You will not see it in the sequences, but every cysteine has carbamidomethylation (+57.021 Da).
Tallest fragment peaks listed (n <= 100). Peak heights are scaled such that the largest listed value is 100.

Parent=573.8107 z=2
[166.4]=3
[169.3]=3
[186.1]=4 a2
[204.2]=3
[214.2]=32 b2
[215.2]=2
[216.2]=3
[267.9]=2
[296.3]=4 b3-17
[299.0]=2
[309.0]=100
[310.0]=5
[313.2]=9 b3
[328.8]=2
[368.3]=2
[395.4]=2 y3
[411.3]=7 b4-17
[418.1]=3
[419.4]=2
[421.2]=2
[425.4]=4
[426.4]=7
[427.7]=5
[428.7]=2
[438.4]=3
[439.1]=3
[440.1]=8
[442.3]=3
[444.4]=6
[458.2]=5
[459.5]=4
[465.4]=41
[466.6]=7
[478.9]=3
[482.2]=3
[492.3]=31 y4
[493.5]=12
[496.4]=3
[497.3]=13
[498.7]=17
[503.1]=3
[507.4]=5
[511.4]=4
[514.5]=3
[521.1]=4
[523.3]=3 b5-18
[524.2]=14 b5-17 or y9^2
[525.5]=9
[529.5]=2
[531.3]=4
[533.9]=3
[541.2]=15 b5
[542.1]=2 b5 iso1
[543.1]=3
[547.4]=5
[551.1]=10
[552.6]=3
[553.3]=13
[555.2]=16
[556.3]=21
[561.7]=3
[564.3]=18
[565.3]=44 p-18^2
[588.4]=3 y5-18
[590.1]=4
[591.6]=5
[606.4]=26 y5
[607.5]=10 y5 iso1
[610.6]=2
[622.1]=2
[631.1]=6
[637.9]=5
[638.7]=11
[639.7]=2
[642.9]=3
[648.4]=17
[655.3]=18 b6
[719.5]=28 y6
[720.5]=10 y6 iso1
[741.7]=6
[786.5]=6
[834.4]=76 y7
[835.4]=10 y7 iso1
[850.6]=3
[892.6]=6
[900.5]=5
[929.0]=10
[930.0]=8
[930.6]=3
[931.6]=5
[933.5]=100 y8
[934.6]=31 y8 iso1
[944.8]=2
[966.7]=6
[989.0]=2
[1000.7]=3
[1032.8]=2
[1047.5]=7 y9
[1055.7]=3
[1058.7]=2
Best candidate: VNVDINPFTK, 0.99
Molecular formula: C52H83N13O16
Calculated mass: 1145.6081 Da
Precursor mass error: -1.1 ppm
Intensity explained: 47%
Cleavages seen: 7 of 9
Source protein: Survival protein SurE-like phosphatase/nucleotidase domain-containing protein (M408DRAFT_327613, A0A0C2XR08)
Order not shown by the fragments: F8-K10

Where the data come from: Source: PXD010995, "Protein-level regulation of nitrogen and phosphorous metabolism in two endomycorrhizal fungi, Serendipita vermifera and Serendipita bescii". The biological source of the sample is Serendipita vermifera MAFF 305830. Experimental condition: method: 2D LC-MS/MS, LTQ Orbitrap. enzyme=trypsin. MS2 resolution: low (0.5 m/z tolerance).